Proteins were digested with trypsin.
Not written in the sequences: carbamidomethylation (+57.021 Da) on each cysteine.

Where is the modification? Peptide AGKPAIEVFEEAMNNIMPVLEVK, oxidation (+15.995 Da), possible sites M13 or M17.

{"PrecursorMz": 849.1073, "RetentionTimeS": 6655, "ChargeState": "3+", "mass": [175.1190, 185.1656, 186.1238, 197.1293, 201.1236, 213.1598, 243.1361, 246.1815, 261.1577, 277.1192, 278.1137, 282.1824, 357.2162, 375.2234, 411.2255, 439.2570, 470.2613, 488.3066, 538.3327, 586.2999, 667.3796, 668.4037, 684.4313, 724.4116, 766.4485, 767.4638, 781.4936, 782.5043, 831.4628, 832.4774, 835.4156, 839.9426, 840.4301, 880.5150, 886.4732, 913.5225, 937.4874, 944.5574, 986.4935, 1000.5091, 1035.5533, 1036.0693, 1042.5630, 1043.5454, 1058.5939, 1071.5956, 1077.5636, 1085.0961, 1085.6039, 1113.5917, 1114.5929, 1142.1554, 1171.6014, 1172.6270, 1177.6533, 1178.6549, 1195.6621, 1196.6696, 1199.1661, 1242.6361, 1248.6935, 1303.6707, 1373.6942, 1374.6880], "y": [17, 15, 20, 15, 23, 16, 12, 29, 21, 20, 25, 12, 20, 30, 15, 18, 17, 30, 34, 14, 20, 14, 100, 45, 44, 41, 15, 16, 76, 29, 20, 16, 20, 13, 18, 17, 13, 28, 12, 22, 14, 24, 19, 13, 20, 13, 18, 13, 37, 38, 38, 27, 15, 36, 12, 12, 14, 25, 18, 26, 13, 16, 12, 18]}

Localization to M17 is in line with y(7) at 831.4628, y(8) at 944.5574 and y(10) at 1172.6270; localization to M13 is not. With the modification at M17, the peptide reads AGKPAIEVFEEAMNNIM(ox)PVLEVK.

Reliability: 99%
Fragment matches: 684.4313 y(6) | 831.4628 y(7) | 766.4485 b(8) | 767.4638 y(7)-CH4SO | 1172.6270 y(10) | 538.3327 b(6) | 488.3066 y(4) | 375.2234 y(3) | 246.1815 y(2) | 944.5574 y(8) | 1242.6361 b(12) | 261.1577 b(6)-NH3^2 | 667.3796 b(7) | 357.2162 y(3)-H2O | 1058.5939 y(9) | 186.1238 internal-GK | 277.1192 internal-FE | 1042.5630 b(10) | 439.2570 internal-PVLE | 1374.6880 y(12) | 913.5225 b(9) | 213.1598 internal-VL | 1303.6707 y(11) | 1171.6014 b(11) | 411.2255 internal-PAIE | 185.1656 internal-VL-CO | 197.1293 internal-PV | 586.2999 b(11)^2 | 282.1824 internal-PAI | 1373.6942 b(13) | 243.1361 internal-IE